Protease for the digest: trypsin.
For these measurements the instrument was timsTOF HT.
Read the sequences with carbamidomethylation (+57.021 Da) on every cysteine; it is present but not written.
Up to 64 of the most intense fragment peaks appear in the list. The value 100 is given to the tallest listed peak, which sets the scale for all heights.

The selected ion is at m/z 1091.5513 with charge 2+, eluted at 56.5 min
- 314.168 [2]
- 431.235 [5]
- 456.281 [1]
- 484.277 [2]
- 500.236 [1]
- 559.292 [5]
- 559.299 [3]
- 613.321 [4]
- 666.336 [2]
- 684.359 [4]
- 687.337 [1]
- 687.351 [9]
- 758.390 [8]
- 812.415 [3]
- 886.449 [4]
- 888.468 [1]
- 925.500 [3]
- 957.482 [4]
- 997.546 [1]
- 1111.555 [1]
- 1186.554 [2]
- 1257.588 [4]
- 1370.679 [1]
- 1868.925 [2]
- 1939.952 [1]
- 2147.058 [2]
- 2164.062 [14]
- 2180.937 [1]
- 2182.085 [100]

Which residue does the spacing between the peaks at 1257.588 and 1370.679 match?
Difference 113.091, in line with leucine or isoleucine (L/I) (residue mass 113.084).

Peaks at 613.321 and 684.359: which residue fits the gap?
The separation is 71.038, consistent with alanine (A) at residue mass 71.037.

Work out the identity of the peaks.
* 431.24 = y3
* 559.29 = y4
* 687.35 = y6
* 758.39 = y7
* 886.45 = y8
* 957.48 = y9
* 1186.55 = y11
* 1257.59 = y12
* 1370.68 = y13
* 1868.93 = y18
* 1939.95 = y19
* 314.17 = b3
* 484.28 = b5
* 613.32 = b6
* 684.36 = b7
* 812.42 = b8
* 925.50 = b9
* 1111.56 = b11
* 666.34 = b7-H2O
* 456.28 = a5
* 2182.09 = prec

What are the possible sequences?
EIAAVEAQLADNAQAGAQQQR - 99%

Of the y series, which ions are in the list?
y3, y4, y6, y7, y8, y9, y11, y12, y13, y18 and y19.

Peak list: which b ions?
b3, b5, b6, b7, b8, b9 and b11.

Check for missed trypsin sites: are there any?
No.

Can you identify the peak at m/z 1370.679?
It is y13 at m/z 1370.679: the last 13 residues (LADNAQAGAQQQR), charge 1+.